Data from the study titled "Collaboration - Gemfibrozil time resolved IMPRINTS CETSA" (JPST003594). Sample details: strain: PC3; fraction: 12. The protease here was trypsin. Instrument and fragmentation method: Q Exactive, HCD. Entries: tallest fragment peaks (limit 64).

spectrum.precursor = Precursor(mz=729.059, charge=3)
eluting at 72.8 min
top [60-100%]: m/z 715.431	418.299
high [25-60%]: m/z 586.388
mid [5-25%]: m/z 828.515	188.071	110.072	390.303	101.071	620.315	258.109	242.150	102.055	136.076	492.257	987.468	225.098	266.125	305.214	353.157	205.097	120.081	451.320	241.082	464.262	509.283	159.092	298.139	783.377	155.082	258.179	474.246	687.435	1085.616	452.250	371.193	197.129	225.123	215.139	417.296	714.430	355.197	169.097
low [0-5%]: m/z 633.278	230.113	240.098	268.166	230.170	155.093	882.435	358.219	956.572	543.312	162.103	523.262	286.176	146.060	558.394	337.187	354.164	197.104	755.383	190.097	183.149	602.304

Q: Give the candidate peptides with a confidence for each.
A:
  (+304.21)-LPAELQELPGLSHQYW, very high, 99%

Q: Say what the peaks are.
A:
mz,ion
101.071,Imm-Q
102.055,Imm-E
110.072,Imm-H
136.076,Imm-Y
155.082,PG internal
159.092,Imm-W
169.097,PA internal
197.104,SH-CO internal
205.097,y1
225.098,SH internal
230.113,QE-CO internal
240.098,QE-H2O internal
242.150,LQ internal
258.109,QE internal
266.125,HQ internal
268.166,LPG internal
298.139,PAE internal
305.214,whole tag
353.157,SHQ internal
355.197,PGLS internal
371.193,ELQ internal
390.303,a1
418.299,b1
492.257,PGLSH internal
558.394,a3
586.388,b3
620.315,PGLSHQ internal
633.278,y4
687.435,a4
715.431,b4
828.515,b5
956.572,b6
987.468,y8
1085.616,b7

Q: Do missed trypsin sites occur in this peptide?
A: No, none.

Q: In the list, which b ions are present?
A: b1, b3, b4, b5, b6 and b7.

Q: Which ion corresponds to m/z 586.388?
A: m/z 586.388 represents b3, namely the first 3 residues (LPA), charge 1+.

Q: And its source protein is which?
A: DNA repair nuclease/redox regulator APEX1 (APEX1, P27695), residues 104 to 119.